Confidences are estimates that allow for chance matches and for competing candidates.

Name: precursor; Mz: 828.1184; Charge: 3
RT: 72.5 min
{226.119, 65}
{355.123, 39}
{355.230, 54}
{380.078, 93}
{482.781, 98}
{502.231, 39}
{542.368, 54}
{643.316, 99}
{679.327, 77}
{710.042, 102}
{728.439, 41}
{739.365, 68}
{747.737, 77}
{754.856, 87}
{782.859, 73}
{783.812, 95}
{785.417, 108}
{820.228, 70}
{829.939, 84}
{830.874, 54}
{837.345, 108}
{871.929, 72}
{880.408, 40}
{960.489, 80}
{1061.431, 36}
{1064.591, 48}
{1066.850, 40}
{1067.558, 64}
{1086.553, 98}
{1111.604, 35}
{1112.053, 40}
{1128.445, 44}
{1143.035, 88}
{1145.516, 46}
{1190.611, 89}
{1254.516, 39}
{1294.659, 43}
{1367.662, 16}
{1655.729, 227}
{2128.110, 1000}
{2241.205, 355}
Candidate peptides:
  LQIPIYYFDKYGNPVEKPAVK, toss-up, 60%
Neutral mass: 2481.333 Da
Assigned peaks:
542.368,y5
2128.110,y18
710.042,y18+++
2241.205,y19
747.737,y19+++
355.230,b3
728.439,b6
482.781,y9-NH3++

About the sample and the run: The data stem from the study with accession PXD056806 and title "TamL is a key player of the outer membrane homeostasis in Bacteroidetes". Biological source: Flavobacterium johnsoniae. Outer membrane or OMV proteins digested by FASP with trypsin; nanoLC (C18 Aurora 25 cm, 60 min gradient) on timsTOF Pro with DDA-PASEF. Sample conditions: medium: CYE medium. Proteins were cut into peptides with trypsin. The instrument used was timsTOF Pro.